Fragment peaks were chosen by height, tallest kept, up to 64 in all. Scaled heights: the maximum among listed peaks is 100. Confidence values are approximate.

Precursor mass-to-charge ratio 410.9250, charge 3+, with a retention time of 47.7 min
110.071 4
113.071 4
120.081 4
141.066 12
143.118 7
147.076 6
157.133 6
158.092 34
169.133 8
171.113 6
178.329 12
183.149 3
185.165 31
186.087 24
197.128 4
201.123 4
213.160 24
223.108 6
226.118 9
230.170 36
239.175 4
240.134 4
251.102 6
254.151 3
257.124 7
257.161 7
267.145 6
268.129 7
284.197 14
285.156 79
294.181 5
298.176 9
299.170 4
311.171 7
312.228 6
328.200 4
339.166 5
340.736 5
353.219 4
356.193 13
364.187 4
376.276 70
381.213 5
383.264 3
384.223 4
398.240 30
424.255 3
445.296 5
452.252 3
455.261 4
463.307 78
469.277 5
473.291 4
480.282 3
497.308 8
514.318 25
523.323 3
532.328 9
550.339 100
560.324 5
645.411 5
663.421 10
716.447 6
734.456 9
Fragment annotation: internal AV-CO at 143.118, a2 at 158.092, internal AV at 171.113, internal VI-CO at 185.165, b2 at 186.087, internal LS at 201.123, internal VI at 213.160, whole tag at 230.170, a3 at 257.161, b3-H2O at 267.145, b3-NH3 at 268.129, internal AVI at 284.197, b3 at 285.156, internal VIV at 312.228, y1 at 376.276, b4-NH3 at 381.213, internal AVIV at 383.264, b4 at 398.240, y2-H2O at 445.296, y2 at 463.307, b5-NH3 at 480.282, b5 at 497.308, y3-H2O at 532.328, y3 at 550.339, y4-H2O at 645.411, y4 at 663.421, y5-H2O at 716.447, y5 at 734.456
Peptide: NAVIVALSSK[TMT6plex], almost certain
Matched intensity: 74%; Bonds covered: 8 of 9; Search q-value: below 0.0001; Taxon: Homo sapiens; Residues whose order the peaks leave open: N1-A2

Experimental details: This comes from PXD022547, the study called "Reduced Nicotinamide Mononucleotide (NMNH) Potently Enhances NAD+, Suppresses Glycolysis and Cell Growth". The biological material was derived from Homo sapiens. Recorded for this sample: material: cultured cells. Digestion enzyme: trypsin. Spectra from Orbitrap Fusion Lumos, fragmentation method HCD.